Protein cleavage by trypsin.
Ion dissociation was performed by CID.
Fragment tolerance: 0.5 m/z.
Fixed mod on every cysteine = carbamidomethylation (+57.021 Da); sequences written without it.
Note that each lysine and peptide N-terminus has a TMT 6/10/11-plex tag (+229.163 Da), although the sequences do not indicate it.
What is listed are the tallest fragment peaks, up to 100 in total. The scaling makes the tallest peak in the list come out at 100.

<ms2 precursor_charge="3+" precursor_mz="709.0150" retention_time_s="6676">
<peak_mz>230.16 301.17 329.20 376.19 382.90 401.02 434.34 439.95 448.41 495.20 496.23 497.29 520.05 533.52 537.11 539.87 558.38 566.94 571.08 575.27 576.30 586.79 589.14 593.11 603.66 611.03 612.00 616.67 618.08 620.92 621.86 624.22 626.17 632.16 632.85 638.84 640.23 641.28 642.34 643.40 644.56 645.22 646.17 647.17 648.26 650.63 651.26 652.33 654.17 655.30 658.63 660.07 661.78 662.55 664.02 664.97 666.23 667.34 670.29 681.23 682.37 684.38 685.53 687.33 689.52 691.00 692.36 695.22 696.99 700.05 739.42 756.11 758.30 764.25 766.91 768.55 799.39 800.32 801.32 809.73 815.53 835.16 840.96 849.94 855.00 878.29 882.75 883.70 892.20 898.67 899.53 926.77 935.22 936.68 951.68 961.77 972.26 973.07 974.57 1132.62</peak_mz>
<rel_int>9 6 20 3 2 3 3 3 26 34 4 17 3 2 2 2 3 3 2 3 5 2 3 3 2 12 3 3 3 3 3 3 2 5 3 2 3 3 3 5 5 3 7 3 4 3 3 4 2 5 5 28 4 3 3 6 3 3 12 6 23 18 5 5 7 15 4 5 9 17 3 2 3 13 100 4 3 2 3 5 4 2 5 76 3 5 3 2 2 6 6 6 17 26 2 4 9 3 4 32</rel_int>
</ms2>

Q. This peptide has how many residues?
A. Residues: 17.

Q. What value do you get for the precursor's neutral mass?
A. Computed: 2124.023 Da. Method: (m/z − 1.00728) × 3.

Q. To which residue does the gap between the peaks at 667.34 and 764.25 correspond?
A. A gap of 96.91 fits proline (P), residue mass 97.05.

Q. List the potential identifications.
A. VPS[Phospho]PFRPSALPGMCGSR
Conf.: 99%

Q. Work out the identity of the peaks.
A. y_6 = 667.34 | y_7 = 764.25 | y_11 = 1132.62 | y_14++ = 766.91 | b_1 = 329.20 | b_3-H3PO4 = 495.20 | b_5-H3PO4 = 739.42 | b_6-H3PO4++ = 448.41 | b_14-H3PO4++ = 855.00 | b_6++ or b_7-H3PO4++ = 497.29 | y_16-H3PO4++ or y_15++ = 849.94 | b_3-H3PO4 iso1 = 496.23

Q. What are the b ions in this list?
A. b1.

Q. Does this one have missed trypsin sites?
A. None present.

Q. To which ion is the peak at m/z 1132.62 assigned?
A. m/z 1132.62 corresponds to y_11, i.e. the last 11 residues (PSALPGMCGSR), charge 1+.

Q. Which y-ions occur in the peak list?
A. y6, y7, y11 and y14.